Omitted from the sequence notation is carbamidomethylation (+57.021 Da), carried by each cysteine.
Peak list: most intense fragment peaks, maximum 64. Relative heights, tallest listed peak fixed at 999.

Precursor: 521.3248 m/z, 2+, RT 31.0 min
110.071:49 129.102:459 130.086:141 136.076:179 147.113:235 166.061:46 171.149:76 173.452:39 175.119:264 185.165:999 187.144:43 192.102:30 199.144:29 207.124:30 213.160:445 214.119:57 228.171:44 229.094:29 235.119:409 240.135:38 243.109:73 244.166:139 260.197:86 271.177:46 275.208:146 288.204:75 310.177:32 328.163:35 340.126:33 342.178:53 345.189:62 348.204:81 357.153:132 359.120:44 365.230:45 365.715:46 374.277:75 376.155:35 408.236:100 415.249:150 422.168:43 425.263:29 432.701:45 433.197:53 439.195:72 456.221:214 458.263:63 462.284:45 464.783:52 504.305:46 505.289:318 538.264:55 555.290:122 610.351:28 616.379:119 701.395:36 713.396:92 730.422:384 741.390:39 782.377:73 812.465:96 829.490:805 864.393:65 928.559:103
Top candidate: LVVNNQVKK
Assignment confidence: near certain
Alternatives: nothing close
Modified residues: none
Monoisotopic mass: 1040.6342 Da
Mass error: +0.8 ppm
Organism: Fusobacterium nucleatum
Precursor neutral mass: 1040.635 Da
Fragment matches: y_1-H2O = 129.10, y_1-NH3 = 130.09, y_1 = 147.11, internal VV-CO = 171.15, a_2 = 185.17, internal VV = 199.14, b_2 = 213.16, internal VN = 214.12, internal VK = 228.17, internal NN = 229.09, internal NQ = 243.11, y_2 = 275.21, internal VNN = 328.16, internal NQV = 342.18, internal NNQ = 357.15, y_6++ = 365.72, y_3 = 374.28, y_7++ = 415.25, internal VNNQ = 456.22, y_8++ = 464.78, y_5 = 616.38, y_6-NH3 = 713.40, y_6 = 730.42, y_7-NH3 = 812.47, y_7 = 829.49, y_8 = 928.56

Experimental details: Species sampled: Fusobacterium nucleatum subsp. nucleatum ATCC 23726. The sample: strain: ATCC 23726; material: cells; genome: NZ_CP028109.1. Protease for the digest: trypsin. Fragmentation was carried out by HCD, with Orbitrap Fusion as the instrument.